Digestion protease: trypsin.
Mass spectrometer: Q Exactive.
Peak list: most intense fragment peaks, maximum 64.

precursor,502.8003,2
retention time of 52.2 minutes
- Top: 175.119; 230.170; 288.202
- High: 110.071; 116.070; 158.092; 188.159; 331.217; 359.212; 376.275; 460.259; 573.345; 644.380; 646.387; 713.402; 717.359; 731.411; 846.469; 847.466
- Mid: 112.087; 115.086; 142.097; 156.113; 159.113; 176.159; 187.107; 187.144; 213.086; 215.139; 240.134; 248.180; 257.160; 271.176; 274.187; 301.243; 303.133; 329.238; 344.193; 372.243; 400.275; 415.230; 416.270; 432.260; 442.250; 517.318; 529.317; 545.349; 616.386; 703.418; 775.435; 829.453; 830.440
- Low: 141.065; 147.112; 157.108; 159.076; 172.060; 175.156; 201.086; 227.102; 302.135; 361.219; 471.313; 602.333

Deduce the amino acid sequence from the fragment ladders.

Taking the precursor at m/z 502.8003 with its charge of 2+, we get a neutral mass of 1003.586 Da.

y series, C-terminal residue first, counted from water plus a proton (19.018):
y1 175.119: +156.101 = R
y2 274.187: +99.068 = V
y3 361.219: +87.032 = S
y4 432.260: +71.041 = A
y6 646.387: +214.127 = a mass that would fit L/I + T
Last y ion to MH+: 358.21 = E with the terminal +229.16

Series: b; read from: N-terminus; start: a proton (1.007):
b1 359.212: +358.205 = E with the terminal +229.16
b2 460.259: +101.047 = T
b3 573.345: +113.086 = L/I
b4 644.380: +71.035 = A
b5 731.411: +87.031 = S
Beyond the last b ion, up to the whole peptide (MH+, less water): 255.17 = a mass that would fit R + V

The peptide in the match is [TMT6plex]-ETIASVR, at 1003.586 Da by calculation. The mass differences alone cannot distinguish L from I.

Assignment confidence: 99%
Peaks accounted for: R-NH3 immonium 112.09 | internal-AS-H2O 141.07 | y(1)-H2O 157.11 | y(1)-NH3 158.09 | internal-AS 159.08 | internal-SV-CO 159.11 | y(1) 175.12 | internal-SV 187.11 | internal-TI-CO 187.14 | internal-TI 215.14 | intact tag 230.17 | y(2)-NH3 257.16 | y(2) 274.19 | a(1) 331.22 | y(3)-NH3 344.19 | b(1) 359.21 | y(3) 361.22 | y(4)-NH3 415.23 | y(4) 432.26 | b(2)-H2O 442.25 | b(2) 460.26 | b(3) 573.35 | a(4) 616.39 | b(4) 644.38 | y(6) 646.39 | a(5) 703.42 | b(5)-H2O 713.40 | b(5) 731.41